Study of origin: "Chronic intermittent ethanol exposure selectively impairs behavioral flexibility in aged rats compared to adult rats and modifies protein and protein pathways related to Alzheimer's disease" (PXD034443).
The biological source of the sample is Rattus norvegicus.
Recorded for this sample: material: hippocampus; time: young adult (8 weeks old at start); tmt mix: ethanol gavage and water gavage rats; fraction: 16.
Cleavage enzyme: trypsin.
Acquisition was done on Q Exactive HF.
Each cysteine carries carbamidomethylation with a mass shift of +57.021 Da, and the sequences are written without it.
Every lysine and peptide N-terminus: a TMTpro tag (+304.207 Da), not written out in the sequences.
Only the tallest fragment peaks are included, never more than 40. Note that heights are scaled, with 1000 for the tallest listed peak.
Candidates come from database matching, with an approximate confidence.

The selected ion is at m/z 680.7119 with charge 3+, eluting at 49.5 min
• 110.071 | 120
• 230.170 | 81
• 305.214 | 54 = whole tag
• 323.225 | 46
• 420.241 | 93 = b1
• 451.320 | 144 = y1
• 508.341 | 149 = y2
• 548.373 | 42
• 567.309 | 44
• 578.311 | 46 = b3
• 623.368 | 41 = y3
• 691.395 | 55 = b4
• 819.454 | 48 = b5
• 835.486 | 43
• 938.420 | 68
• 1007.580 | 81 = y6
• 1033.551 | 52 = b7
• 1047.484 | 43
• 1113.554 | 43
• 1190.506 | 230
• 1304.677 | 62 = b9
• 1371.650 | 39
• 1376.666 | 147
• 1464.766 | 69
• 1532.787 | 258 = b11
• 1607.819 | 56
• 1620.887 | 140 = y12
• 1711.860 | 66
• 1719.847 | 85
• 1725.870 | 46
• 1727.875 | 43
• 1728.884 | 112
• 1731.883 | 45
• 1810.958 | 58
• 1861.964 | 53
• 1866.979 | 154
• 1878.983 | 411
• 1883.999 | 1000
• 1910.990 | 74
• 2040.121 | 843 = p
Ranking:
  DTGIQVDRDLDGK | 0.99
Molecular formula: C74[13C]14H148N20[15N]4O30
Monoisotopic mass: 2039.1144 Da
Intensity explained: 39%
Bonds covered: 9 of 12
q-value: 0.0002
Taxon: Rattus norvegicus
Neutral mass: 2039.114 Da